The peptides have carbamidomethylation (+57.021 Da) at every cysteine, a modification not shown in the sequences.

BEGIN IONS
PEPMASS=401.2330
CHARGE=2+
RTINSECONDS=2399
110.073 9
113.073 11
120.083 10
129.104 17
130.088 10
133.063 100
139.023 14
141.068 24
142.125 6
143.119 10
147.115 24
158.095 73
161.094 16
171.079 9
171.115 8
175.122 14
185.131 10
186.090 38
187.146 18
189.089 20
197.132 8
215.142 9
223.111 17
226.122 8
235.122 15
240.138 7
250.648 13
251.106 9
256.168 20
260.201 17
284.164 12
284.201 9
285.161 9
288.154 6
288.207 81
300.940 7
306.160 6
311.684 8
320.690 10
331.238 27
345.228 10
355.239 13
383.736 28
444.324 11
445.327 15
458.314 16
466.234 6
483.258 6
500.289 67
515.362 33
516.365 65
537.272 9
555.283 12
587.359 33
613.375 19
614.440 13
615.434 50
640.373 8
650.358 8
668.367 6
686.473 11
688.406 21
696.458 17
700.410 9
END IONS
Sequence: TSLPDLR [99%]
Mods: none
Elemental formula: C34H60N10O12
Theoretical neutral mass: 800.4392 Da
Error: +15.2 ppm
Matched intensity: 28%
Backbone bonds with an ion: 5 of 6
Protein match: ABC transporter ATP-binding protein (RAK27_10870, A0AAW9K096)
Residues: 68-74
Species: Carnobacterium maltaromaticum
Measured neutral mass: 800.451 Da
Explained peaks: 175.122 y(1)+, 288.207 y(2)+, 500.289 y(4)+, 250.648 y(4)++, 613.375 y(5)+, 700.410 y(6)+, 189.089 b(2)+, 158.095 y(1)-NH3+, 483.258 y(4)-NH3+, 171.079 b(2)-H2O+, 284.164 b(3)-H2O+, 161.094 a(2)+

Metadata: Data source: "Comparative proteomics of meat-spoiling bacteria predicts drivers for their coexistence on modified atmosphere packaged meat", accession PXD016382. Conditions of this sample: material: bacterial cells; medium: meat simulation medium; time: exponential growth phase. Protease used: trypsin. Spectra were acquired by HCD fragmentation; the instrument was Q Exactive HF-X.